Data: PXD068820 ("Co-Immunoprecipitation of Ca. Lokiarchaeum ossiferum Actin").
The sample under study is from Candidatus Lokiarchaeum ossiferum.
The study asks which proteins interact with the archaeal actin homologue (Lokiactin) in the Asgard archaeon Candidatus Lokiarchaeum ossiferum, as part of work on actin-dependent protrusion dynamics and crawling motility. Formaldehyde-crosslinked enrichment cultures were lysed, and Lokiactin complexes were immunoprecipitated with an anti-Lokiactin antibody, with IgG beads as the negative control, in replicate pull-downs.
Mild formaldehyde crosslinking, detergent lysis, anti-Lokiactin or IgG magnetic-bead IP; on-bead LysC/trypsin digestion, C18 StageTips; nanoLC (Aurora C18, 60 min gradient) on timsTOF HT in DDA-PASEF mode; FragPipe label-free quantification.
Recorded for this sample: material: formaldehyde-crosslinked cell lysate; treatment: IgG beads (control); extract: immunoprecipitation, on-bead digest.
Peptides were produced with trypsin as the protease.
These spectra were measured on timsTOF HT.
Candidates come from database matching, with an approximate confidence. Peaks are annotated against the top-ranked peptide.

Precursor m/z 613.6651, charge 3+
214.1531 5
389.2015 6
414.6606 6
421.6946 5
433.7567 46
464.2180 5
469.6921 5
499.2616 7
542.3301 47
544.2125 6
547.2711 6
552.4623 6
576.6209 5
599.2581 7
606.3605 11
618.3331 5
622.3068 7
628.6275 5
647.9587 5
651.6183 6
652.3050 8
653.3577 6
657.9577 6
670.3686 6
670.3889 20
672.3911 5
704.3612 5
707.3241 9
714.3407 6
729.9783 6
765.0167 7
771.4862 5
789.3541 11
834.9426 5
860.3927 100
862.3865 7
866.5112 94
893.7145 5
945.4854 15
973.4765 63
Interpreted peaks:
  542.3301 y5
  670.3889 y6 +Q
  866.5112 y8 +PV
  433.7567 y8^2+
  789.3541 b7
  860.3927 b8 +A
  973.4765 b9 +I
  653.3577 y6-17
  421.6946 b8-18^2+
  945.4854 a9
  606.3605 int(PVQPAI)
Assignment: TIRDN[Deamidated]GMAIPVQPAINK (prob. 80%); something unlisted (prob. 20%)